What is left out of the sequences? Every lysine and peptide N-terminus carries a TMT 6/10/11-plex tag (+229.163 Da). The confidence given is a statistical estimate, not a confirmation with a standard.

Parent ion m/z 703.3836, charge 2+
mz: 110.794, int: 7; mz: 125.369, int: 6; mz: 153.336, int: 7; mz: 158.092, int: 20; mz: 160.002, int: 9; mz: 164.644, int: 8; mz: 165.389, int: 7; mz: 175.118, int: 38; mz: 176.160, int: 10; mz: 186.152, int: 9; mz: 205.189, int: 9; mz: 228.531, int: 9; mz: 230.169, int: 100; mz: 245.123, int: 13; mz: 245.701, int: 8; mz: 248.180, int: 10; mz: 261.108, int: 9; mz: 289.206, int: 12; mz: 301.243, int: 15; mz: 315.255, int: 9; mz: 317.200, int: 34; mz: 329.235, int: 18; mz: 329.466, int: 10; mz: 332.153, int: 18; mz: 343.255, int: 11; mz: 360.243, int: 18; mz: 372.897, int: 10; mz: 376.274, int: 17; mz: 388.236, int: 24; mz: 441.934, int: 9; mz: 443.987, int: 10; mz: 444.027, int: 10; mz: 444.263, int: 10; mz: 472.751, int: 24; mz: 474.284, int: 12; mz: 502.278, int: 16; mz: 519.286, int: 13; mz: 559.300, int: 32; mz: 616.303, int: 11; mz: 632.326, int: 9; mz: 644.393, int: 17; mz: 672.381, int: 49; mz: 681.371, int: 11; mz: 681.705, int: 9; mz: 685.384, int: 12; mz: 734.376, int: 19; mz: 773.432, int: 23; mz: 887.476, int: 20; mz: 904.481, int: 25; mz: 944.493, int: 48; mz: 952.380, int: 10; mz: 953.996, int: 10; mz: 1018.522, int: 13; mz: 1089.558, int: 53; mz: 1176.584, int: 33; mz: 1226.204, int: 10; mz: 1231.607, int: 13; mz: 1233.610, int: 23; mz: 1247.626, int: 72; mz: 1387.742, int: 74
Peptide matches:
#1 SANGLTNGLSSR - 0.99
PTMs: only the fixed ones
Formula: C54[13C]4H101N18[15N]O21
Calculated monoisotopic mass: 1404.7524 Da
Error: +0.2 ppm
Explained intensity: 53%
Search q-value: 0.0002
Observed mass: 1404.753 Da
Order not shown by the fragments: L9-S11
Peak labels:
mz: 110.794, int: 7 <unassigned>; mz: 125.369, int: 6 <unassigned>; mz: 153.336, int: 7 <unassigned>; mz: 158.092, int: 20 <y1-17>; mz: 160.002, int: 9 <unassigned>; mz: 164.644, int: 8 <unassigned>; mz: 165.389, int: 7 <unassigned>; mz: 175.118, int: 38 <y1>; mz: 176.160, int: 10 <unassigned>; mz: 186.152, int: 9 <unassigned>; mz: 205.189, int: 9 <unassigned>; mz: 228.531, int: 9 <unassigned>; mz: 230.169, int: 100 <whole tag>; mz: 245.123, int: 13 <y2-17>; mz: 245.701, int: 8 <unassigned>; mz: 248.180, int: 10 <unassigned>; mz: 261.108, int: 9 <unassigned>; mz: 289.206, int: 12 <a1>; mz: 301.243, int: 15 <unassigned>; mz: 315.255, int: 9 <unassigned>; mz: 317.200, int: 34 <b1>; mz: 329.235, int: 18 <unassigned>; mz: 329.466, int: 10 <unassigned>; mz: 332.153, int: 18 <y3-17>; mz: 343.255, int: 11 <unassigned>; mz: 360.243, int: 18 <a2>; mz: 372.897, int: 10 <unassigned>; mz: 376.274, int: 17 <unassigned>; mz: 388.236, int: 24 <b2>; mz: 441.934, int: 9 <unassigned>; mz: 443.987, int: 10 <unassigned>; mz: 444.027, int: 10 <unassigned>; mz: 444.263, int: 10 <unassigned>; mz: 472.751, int: 24 <unassigned>; mz: 474.284, int: 12 <a3>; mz: 502.278, int: 16 <b3>; mz: 519.286, int: 13 <y5>; mz: 559.300, int: 32 <b4>; mz: 616.303, int: 11 <y6-17>; mz: 632.326, int: 9 <unassigned>; mz: 644.393, int: 17 <a5>; mz: 672.381, int: 49 <b5>; mz: 681.371, int: 11 <unassigned>; mz: 681.705, int: 9 <unassigned>; mz: 685.384, int: 12 <unassigned>; mz: 734.376, int: 19 <y7>; mz: 773.432, int: 23 <b6>; mz: 887.476, int: 20 <b7>; mz: 904.481, int: 25 <y9>; mz: 944.493, int: 48 <b8>; mz: 952.380, int: 10 <unassigned>; mz: 953.996, int: 10 <unassigned>; mz: 1018.522, int: 13 <y10>; mz: 1089.558, int: 53 <y11>; mz: 1176.584, int: 33 <unassigned>; mz: 1226.204, int: 10 <unassigned>; mz: 1231.607, int: 13 <unassigned>; mz: 1233.610, int: 23 <unassigned>; mz: 1247.626, int: 72 <unassigned>; mz: 1387.742, int: 74 <unassigned>

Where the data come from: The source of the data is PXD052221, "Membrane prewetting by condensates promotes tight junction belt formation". Sampled organism(s): Canis lupus familiaris. Sample conditions: strain: MDCK-II. Protein cleavage by trypsin. Spectrometer: Orbitrap Fusion Lumos.